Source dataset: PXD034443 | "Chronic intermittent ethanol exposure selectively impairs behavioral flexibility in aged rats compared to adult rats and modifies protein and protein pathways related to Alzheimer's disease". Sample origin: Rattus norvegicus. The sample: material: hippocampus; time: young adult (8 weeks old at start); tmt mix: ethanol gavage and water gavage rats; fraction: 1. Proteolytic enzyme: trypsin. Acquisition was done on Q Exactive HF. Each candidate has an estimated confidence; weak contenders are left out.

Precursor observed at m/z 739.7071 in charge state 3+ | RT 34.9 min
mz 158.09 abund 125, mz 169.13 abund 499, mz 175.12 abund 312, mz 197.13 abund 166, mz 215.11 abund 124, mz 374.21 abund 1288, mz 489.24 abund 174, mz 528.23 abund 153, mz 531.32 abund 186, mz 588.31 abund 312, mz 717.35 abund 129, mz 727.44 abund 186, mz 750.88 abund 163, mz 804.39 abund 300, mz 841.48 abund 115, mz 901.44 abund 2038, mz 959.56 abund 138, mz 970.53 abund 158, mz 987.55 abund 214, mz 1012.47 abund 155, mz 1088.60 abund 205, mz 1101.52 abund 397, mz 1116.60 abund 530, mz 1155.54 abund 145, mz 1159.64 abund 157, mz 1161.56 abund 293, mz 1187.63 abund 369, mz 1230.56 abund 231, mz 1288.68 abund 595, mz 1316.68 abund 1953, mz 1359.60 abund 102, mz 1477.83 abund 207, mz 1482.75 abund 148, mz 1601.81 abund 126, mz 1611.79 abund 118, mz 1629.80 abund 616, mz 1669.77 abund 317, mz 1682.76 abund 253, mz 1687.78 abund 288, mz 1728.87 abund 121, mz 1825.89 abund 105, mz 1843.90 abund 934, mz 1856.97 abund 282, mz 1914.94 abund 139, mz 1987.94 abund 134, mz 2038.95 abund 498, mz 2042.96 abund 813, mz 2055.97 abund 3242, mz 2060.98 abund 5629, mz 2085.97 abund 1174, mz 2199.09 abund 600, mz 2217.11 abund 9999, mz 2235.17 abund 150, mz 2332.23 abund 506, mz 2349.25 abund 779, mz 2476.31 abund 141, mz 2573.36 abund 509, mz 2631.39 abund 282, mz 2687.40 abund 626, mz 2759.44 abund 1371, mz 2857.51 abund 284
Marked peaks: {"prec": 2217.11, "y9": 901.44, "b9": 1316.68, "y4": 374.21, "b14": 1843.90, "b12": 1629.80, "a9": 1288.68, "b7": 1116.60, "y11": 1101.52, "b8": 1187.63, "y16": 1669.77, "y6": 588.31, "y1": 175.12, "y8": 804.39, "y12": 1230.56, "b6": 987.55, "a7": 1088.60, "b2-NH3": 531.32, "b4-NH3": 727.44, "y5": 489.24, "b11(2+)": 750.88, "b6-NH3": 970.53, "a8": 1159.64, "y10-H2O": 1012.47, "int(PSEVD)": 528.23, "b11-H2O": 1482.75, "b15": 1914.94, "a6": 959.56, "y7": 717.35, "a12": 1601.81, "y1-NH3": 158.09, "y2-NH3": 215.11, "b13": 1728.87, "b12-H2O": 1611.79, "b5-NH3": 841.48, "y13": 1359.60}
Leading candidate: [+304.2071]-SRPVNEEAEPSEVDAAGR
Reliability: firm, 99%
Modified residues: a TMTpro tag on the N-terminus
Formula: C85[13C]7H150N26[15N]2O35
Monoisotopic mass: 2216.0994 Da
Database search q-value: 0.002
Source protein: Sperm antigen with calponin homology and coiled-coil domains 1 (Specc1, A0A0G2K5D7)
Protein's organism: Rattus norvegicus
Measured neutral mass: 2216.099 Da
Residues whose order the peaks leave open: S1-R2, P3-N5, A16-G17